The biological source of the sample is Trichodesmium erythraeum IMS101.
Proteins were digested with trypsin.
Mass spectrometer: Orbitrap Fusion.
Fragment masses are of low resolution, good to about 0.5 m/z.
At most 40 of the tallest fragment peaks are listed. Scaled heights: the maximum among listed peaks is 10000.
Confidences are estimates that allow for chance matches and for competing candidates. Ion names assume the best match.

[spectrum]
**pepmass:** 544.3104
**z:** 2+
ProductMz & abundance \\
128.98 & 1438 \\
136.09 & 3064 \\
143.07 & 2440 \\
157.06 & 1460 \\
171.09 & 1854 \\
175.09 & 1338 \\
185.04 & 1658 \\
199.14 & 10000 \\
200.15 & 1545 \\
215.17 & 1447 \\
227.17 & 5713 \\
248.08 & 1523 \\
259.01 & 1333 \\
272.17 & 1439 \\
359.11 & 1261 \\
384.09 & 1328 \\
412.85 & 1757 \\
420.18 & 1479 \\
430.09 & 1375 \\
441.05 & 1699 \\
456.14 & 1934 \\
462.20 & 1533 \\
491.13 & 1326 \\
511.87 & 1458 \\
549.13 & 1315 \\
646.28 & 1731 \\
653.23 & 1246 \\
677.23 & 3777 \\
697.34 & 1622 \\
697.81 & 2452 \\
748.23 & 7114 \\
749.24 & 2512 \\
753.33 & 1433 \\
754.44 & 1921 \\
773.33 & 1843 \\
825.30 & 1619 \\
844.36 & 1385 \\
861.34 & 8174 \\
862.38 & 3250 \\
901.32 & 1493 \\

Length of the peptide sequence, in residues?
Its length is 9 residues.

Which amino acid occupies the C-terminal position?
K, lysine.

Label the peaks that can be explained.
248.08 (y(2) +TK) | 491.13 (y(4) +NE) | 677.23 (y(5) +W) | 748.23 (y(6) +A) | 861.34 (y(7) +I) | 227.17 (b(2) +IL) | 128.98 (y(1)-H2O) | 359.11 (y(3)-H2O) | 844.36 (y(7)-NH3) | 199.14 (a(2)) | 749.24 (y(6) isotope) | 862.38 (y(7) isotope)

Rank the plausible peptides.
ILIAWNETK - near certain, 99%

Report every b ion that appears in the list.
b2.

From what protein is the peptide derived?
Amino acid adenylation domain (Tery_2968, Q110E8), residues 449 to 457.